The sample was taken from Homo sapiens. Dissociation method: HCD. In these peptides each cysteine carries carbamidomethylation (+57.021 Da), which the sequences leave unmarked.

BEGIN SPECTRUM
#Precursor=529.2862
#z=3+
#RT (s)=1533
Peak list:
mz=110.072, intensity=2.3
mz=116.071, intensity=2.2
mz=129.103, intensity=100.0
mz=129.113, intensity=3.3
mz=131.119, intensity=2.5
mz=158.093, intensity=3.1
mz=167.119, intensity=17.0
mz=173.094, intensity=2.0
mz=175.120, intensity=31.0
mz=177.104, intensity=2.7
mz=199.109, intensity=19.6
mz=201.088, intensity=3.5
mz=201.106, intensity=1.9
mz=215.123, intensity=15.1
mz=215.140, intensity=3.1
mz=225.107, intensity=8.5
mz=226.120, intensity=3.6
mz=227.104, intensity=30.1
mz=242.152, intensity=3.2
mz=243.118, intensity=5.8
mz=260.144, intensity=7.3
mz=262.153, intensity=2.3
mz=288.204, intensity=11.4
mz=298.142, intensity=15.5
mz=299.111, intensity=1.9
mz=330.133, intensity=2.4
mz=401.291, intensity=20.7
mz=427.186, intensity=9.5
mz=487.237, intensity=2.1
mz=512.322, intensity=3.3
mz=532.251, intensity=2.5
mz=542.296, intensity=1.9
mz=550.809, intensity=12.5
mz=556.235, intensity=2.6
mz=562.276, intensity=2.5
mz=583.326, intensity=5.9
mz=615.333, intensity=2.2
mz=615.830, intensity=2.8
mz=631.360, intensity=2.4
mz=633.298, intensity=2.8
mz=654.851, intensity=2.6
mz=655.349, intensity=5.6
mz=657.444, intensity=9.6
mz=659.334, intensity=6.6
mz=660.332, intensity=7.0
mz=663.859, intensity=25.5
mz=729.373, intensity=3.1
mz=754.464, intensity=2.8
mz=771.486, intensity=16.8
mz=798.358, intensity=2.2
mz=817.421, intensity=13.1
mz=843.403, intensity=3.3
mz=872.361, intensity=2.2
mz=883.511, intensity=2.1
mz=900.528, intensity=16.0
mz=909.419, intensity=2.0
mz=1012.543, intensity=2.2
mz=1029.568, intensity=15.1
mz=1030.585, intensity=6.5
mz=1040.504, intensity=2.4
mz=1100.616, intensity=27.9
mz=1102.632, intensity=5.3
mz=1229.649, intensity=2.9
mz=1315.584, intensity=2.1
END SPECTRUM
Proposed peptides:
1. KMPEAEENKQIIR (99%)
Molecular formula: C67H116N20O22S
Mass error: +4.7 ppm
Source protein: G1/S-specific cyclin-D1 (CCND1, P24385)
Protein positions: 167-179
Organism: Homo sapiens
Measured neutral mass: 1584.837 Da
Residues the ladder does not order: K9-Q10
Peak annotations:
129.113	Imm-R
158.093	y1-NH3
173.094	internal EA-CO
175.120	y1
199.109	internal PE-CO
201.088	internal EA
227.104	internal PE
242.152	internal QI
243.118	b2-NH3
260.144	b2
288.204	y2
298.142	internal PEA
330.133	internal EAE
401.291	y3
427.186	internal PEAE
512.322	y4-NH3
542.296	y9-NH3^2
550.809	y9^2
615.333	y10^2
615.830	y10^2 iso1
654.851	y11-H2O^2
655.349	y11-NH3^2
657.444	y5
663.859	y11^2
729.373	y12^2
754.464	y6-NH3
771.486	y6
883.511	y7-NH3
900.528	y7
1012.543	y8-NH3
1029.568	y8
1100.616	y9
1229.649	y10